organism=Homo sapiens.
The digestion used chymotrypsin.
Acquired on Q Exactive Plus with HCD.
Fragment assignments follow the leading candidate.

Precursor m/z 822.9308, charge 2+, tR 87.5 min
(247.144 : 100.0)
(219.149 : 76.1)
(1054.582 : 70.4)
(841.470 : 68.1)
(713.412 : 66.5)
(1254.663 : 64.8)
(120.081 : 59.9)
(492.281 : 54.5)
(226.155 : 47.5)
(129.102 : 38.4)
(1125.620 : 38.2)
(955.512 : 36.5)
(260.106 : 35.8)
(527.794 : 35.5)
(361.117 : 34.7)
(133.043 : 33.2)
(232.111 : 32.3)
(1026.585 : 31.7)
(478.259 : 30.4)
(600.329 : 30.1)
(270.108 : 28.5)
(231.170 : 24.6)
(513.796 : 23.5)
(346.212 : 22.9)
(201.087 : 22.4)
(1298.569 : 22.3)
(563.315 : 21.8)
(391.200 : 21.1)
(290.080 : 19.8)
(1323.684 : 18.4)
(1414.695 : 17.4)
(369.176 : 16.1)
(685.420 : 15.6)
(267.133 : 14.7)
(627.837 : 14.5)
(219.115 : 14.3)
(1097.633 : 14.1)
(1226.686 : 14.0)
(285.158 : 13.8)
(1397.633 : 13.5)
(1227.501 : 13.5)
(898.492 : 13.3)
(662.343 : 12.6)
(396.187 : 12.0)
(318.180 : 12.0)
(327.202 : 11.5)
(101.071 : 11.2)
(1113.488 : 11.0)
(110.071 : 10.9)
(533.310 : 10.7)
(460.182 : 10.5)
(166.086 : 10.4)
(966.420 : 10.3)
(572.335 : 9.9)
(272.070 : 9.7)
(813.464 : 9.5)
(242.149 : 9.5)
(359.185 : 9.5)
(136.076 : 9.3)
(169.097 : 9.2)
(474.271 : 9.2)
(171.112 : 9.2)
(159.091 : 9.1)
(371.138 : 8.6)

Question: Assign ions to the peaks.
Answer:
231.170	y2
391.200	y3
359.185	b3
600.329	b5
713.412	b6
841.470	b7
898.492	b8
955.512	b9
478.259	b9++
1054.582	b10
527.794	b10++
1125.620	b11
563.315	b11++
1254.663	b12
627.837	b12++
1414.695	b13
572.335	a5
685.420	a6
1026.585	a10
285.158	int GGVA
361.117	int AEC[+57.0215]
460.182	int VAEC[+57.0215]
101.071	imm(Q)
133.043	imm(C(cam))

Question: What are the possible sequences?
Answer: MARQLIQGGVAEC[+57.0215]VL (prob. 0.99)

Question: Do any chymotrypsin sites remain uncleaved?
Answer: The number of missed sites is 1: after L5.